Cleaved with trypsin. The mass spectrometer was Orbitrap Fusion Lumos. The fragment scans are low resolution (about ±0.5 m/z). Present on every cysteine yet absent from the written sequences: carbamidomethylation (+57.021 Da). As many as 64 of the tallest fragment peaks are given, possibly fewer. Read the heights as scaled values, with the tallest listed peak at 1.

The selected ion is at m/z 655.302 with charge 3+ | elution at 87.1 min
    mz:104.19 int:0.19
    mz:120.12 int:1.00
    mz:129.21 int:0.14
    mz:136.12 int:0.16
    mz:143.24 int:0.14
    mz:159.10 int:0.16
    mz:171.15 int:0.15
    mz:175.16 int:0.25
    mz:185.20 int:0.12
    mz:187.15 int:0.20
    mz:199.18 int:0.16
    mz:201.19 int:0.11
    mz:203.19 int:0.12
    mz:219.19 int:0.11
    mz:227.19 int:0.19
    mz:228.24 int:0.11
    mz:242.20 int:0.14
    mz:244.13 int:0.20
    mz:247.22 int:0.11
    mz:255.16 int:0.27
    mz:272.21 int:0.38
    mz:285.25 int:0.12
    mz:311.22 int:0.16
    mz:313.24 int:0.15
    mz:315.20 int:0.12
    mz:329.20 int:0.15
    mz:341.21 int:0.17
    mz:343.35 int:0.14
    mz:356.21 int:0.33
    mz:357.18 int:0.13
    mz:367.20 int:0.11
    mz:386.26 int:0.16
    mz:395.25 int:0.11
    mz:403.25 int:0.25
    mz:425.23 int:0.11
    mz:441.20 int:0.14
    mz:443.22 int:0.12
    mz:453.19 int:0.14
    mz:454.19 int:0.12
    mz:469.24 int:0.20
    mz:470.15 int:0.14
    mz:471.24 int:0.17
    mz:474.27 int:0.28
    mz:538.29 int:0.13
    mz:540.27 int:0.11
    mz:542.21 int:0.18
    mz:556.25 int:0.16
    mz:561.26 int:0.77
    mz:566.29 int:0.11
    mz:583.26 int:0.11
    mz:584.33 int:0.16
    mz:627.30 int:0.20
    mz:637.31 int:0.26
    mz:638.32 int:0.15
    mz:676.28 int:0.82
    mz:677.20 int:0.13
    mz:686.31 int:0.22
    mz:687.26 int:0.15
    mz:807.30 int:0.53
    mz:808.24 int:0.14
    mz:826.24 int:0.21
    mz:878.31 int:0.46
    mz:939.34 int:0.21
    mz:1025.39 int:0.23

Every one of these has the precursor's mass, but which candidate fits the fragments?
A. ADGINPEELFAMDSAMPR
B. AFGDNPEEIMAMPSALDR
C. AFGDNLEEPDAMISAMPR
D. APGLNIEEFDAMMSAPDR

A
The b and y ions that match come to 16 for A, 7 for B, 7 for C and 6 for D.

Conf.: 99%
Fragment matches: 175.16: y1 +R, 272.21: y2 +P, 403.25: y3 +M, 474.27: y4 +A, 561.26: y5 +S, 676.28: y6 +D, 807.30: y7 +M, 878.31: y8 +A, 1025.39: y9 +F, 187.15: b2 +AD, 244.13: b3 +G, 471.24: b5 +IN, 255.16: y2-NH3, 453.19: b5-H2O, 159.10: a2, 329.20: a4, 443.22: a5, 540.27: a6, 104.19: imm. M, 120.12: imm. F, 677.20: y6 iso1, 808.24: y7 iso1